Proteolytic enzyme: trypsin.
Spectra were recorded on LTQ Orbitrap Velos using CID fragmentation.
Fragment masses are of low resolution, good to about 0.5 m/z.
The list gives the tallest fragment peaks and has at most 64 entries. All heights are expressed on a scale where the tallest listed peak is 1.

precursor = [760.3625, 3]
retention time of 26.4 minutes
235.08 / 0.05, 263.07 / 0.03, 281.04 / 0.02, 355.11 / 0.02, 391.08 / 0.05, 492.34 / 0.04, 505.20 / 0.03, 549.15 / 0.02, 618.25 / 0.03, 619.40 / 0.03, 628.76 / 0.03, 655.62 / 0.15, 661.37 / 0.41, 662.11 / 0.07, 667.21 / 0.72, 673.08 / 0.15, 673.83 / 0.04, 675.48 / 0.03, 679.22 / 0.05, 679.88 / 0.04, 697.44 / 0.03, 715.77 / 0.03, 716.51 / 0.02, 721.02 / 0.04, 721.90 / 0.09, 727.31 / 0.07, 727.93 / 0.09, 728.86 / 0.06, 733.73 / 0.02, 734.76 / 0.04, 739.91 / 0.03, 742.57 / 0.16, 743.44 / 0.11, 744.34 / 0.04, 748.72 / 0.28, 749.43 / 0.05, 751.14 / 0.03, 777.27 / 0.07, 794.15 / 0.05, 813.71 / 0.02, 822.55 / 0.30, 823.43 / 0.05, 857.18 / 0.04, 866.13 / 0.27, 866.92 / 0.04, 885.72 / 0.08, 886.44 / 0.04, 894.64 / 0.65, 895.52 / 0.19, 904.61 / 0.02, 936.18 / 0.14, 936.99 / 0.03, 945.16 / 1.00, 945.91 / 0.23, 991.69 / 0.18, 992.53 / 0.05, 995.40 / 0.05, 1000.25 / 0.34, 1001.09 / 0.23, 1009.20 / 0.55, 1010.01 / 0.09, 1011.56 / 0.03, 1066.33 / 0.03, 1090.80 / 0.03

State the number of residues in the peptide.
21 residues.

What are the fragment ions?
  355.11 y3 +AHK
  1011.56 y9
  628.76 y11++ +NM
  822.55 y15++
  866.13 y16++ +S
  894.64 y17++ +G
  945.16 y18++ +T
  1009.20 y19++ +Q
  673.08 y19+++
  263.07 b2 +VY
  391.08 b3 +Q
  492.34 b4 +T
  549.15 b5 +G
  742.57 b14++
  936.18 y18-H2O++
  618.25 b6-H2O
  235.08 a2

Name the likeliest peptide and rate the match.
  VYQTGSGTQTNMNTNEVVAHK (prob. 99%)

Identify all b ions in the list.
b2, b3, b4, b5 and b14.

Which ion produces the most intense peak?
For m/z 945.16, the assignment is y18++: the last 18 residues (TGSGTQTNMNTNEVVAHK), charge 2+.

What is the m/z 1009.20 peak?
The identity of the m/z 1009.20 peak is y19++: the last 19 residues (QTGSGTQTNMNTNEVVAHK), charge 2+.

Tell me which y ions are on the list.
y3, y9, y11, y15, y16, y17, y18 and y19.